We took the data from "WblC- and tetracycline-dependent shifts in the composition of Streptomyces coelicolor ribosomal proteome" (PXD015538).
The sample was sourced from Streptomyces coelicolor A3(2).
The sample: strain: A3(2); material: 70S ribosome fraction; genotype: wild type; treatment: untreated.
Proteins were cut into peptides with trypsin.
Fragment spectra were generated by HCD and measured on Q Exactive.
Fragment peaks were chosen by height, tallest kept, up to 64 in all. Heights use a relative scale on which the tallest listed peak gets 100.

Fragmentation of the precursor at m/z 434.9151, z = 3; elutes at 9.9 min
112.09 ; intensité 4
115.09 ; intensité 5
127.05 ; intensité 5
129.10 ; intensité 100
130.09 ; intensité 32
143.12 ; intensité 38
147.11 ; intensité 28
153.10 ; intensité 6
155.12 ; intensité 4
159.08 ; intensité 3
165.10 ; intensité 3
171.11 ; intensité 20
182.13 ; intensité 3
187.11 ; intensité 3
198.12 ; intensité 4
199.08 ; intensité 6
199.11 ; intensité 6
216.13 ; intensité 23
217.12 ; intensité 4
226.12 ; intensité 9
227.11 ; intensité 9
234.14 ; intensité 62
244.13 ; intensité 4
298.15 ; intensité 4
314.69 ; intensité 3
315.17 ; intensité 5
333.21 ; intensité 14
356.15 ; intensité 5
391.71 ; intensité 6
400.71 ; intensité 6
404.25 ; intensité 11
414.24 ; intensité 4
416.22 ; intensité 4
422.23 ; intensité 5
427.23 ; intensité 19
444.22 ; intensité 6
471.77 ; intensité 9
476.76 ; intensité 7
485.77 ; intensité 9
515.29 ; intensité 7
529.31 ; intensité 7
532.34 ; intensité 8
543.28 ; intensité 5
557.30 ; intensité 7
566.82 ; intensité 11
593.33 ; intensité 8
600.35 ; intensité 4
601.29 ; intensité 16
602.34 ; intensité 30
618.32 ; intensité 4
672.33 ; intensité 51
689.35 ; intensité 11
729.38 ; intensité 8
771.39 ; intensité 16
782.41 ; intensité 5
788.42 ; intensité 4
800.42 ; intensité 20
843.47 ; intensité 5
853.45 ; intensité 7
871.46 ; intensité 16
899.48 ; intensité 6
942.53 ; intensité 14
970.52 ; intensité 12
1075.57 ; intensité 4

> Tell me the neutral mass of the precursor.
1301.723 Da, which is the difference m/z − 1.00728 multiplied by 3.

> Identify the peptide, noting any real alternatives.
VASRELDKAVSK [99%]

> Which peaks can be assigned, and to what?
147.11 is y1 +K, 234.14 is y2 +S, 333.21 is y3 +V, 404.25 is y4 +A, 532.34 is y5 +K, 566.82 is y10^2+, 602.34 is y11^2+ +A, 171.11 is b2 +VA, 414.24 is b4 +SR, 543.28 is b5 +E, 771.39 is b7 +LD, 899.48 is b8 +K, 970.52 is b9 +A, 485.77 is b9^2+, 129.10 is y1-H2O, 130.09 is y1-NH3, 216.13 is y2-H2O, 217.12 is y2-NH3, 593.33 is y11-H2O^2+, 153.10 is b2-H2O, 476.76 is b9-H2O^2+, 143.12 is a2, 515.29 is a5, 942.53 is a9, 159.08 is internal AS, 187.11 is internal VS, 244.13 is internal DK, 444.22 is internal ASRE, 112.09 is imm(R-NH3)

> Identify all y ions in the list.
y1, y2, y3, y4, y5, y10 and y11.